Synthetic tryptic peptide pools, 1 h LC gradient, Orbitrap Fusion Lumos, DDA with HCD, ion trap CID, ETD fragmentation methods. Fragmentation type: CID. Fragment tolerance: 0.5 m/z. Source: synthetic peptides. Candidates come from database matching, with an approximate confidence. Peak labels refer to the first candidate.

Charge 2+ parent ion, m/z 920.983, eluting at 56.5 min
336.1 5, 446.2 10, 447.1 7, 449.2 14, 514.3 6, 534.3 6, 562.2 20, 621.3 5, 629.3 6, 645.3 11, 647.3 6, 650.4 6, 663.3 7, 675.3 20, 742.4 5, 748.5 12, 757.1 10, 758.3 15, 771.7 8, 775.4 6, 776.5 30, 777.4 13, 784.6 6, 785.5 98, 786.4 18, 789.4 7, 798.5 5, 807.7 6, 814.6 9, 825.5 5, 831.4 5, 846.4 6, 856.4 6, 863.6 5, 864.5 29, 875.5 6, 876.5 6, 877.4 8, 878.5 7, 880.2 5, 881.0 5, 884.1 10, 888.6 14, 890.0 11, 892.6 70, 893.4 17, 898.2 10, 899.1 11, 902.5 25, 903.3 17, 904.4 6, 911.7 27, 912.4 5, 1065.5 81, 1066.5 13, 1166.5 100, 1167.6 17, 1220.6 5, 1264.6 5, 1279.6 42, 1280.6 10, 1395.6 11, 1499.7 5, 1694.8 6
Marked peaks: y3 446.2 | y8 1065.5 | y9 1166.5 | y10 1279.6 | y12 1499.7 | y14²⁺ 864.5 | b5 562.2 | b6 675.3 | b7 776.5 | b12 1395.6 | b14 1694.8 | b7-H2O 758.3 | b8-NH3 856.4 | b11-H2O 1264.6 | a5 534.3 | a6 647.3 | precursor-H2O²⁺ 911.7 | b7+i 777.4 | y8+i 1066.5 | y9+i 1167.6 | y10+i 1280.6
What it could be: {"IIDGYITPM(+15.99)DFIWLK": 0.99}
Mods: oxidation on M9; Monoisotopic mass: 1839.9481 Da; Explained intensity: 48%; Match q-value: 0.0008; Precursor neutral mass: 1839.951 Da; Order not shown by the fragments: I2-D3, G4-Y5, P8-I12, W13-L14